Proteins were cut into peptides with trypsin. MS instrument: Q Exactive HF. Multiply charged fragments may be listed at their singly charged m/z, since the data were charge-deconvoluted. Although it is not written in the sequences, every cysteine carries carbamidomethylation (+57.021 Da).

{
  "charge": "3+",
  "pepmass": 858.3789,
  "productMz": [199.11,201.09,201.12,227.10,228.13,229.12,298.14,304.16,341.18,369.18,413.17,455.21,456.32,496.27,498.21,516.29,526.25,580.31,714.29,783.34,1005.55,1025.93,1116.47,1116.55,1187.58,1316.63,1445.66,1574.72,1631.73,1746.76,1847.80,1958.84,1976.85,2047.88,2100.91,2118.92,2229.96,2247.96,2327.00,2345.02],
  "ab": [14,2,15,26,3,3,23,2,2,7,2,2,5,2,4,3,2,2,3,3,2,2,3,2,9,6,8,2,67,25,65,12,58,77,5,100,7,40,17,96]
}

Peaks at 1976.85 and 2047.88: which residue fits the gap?
That is a gap of 71.03, so it matches alanine (A) (residue mass 71.04).

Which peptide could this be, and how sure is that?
{"DLPEAAETDGEEEAGEREEAAGAAR": 0.99}

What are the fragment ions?
y21 (2118.92) | y23 (2345.02) | y20 (2047.88) | y16 (1631.73) | y18 (1847.80) | y19 (1976.85) | y22 (2247.96) | PE internal (227.10) | y17 (1746.76) | PEA internal (298.14) | y23-H2O (2327.00) | a2 (201.12) | PE-CO internal (199.11) | y19-H2O (1958.84) | y12 (1187.58) | y14 (1445.66) | y22-H2O (2229.96) | PEAA internal (369.18) | y13 (1316.63) | y21-H2O (2100.91) | y6 (516.29) | b2 (229.12) | b5 (526.25) | b4 (455.21) | EA internal (201.09) | y15 (1574.72)

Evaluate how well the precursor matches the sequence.
Taking 858.3793 as the calculated m/z, the error equals -0.5 ppm.

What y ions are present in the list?
y6, y12, y13, y14, y15, y16, y17, y18, y19, y20, y21, y22 and y23.

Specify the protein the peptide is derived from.
HTH-type transcriptional regulator NmtR (nmtR, A0ABY3ZBR1), residues 114 to 138.